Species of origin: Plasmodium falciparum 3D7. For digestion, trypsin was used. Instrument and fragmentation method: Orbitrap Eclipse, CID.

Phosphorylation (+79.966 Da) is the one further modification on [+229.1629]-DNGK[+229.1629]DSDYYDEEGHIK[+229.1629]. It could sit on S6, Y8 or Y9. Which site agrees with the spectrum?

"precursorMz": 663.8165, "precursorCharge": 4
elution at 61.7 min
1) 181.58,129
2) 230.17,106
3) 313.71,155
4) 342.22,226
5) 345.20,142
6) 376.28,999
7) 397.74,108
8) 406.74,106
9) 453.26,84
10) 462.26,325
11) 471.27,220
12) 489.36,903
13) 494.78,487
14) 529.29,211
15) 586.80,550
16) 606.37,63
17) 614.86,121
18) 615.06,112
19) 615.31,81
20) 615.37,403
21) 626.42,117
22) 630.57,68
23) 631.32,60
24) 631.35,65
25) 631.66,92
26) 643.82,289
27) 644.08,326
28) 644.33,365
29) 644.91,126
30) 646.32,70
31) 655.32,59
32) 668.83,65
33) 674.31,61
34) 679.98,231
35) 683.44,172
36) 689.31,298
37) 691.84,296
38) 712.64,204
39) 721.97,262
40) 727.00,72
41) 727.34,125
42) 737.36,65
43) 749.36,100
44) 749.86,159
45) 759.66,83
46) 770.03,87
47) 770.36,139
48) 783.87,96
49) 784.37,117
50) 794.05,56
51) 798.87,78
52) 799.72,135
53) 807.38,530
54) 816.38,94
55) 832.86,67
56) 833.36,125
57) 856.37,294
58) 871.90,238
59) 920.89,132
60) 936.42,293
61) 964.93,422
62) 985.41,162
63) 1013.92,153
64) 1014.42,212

Fits S6, not Y8: y(9)++ at 691.84 and y(10)++ at 749.36. y(9)++ at 691.84 and y(10)++ at 749.36 can be matched with the modification on S6, but not with it on Y9. Site: S6. Peptide: [+229.1629]-DNGK[+229.1629]DS[+79.9663]DYYDEEGHIK[+229.1629].

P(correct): 99%
Fragment annotation:
| m/z | ion |
|---|---|
| 230.17 | cleaved tag |
| 313.71 | y(3)++ |
| 342.22 | y(4)++ |
| 345.20 | b(1) |
| 376.28 | y(1) |
| 397.74 | y(5)-H2O++ |
| 406.74 | y(5)++ |
| 462.26 | y(6)-H2O++ |
| 471.27 | y(6)++ |
| 489.36 | y(2) |
| 494.78 | b(5)++ |
| 529.29 | b(6)-H3PO4++ |
| 586.80 | b(7)-H3PO4++ |
| 626.42 | y(3) |
| 683.44 | y(4) |
| 691.84 | y(9)++ |
| 721.97 | b(14)+++ |
| 749.36 | y(10)++ |
| 749.86 | b(9)-H3PO4++ |
| 759.66 | b(15)+++ |
| 770.03 | y(15)+++ |
| 770.36 | y(15)+++ isotope |
| 783.87 | y(11)-H3PO4++ |
| 784.37 | y(11)-H3PO4++ isotope |
| 807.38 | b(10)-H3PO4++ |
| 832.86 | y(11)++ |
| 833.36 | y(11)++ isotope |
| 856.37 | b(10)++ |
| 871.90 | b(11)-H3PO4++ |
| 920.89 | b(11)++ |
| 936.42 | b(12)-H3PO4++ |
| 964.93 | b(13)-H3PO4++ |
| 985.41 | b(12)++ |
| 1013.92 | b(13)++ |
| 1014.42 | b(13)++ isotope |